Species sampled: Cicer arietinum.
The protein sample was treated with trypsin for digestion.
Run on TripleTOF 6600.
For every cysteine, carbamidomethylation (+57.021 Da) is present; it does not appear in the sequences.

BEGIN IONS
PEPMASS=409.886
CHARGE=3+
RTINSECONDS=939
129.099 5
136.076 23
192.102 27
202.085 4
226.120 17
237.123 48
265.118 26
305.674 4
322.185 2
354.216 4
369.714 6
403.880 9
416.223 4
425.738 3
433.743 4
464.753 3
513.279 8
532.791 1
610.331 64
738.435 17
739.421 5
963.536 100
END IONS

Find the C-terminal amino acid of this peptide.
The residue is arginine (R).

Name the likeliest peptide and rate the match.
YTPQKPPSGPR, probability 99%

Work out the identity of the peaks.
416.223 is y4, 513.279 is y5 +P, 610.331 is y6 +P, 305.674 is y6(2+), 738.435 is y7 +K, 369.714 is y7(2+), 433.743 is y8(2+) +Q, 963.536 is y9 +P, 532.791 is y10(2+) +T, 265.118 is b2 +YT, 237.123 is a2, 403.880 is precursor-H2O(3+), 226.120 is int(PQ), 354.216 is int(PQK), 136.076 is imm. Y

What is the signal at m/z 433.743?
The ion y8(2+) accounts for m/z 433.743: the last 8 residues (QKPPSGPR), charge 2+.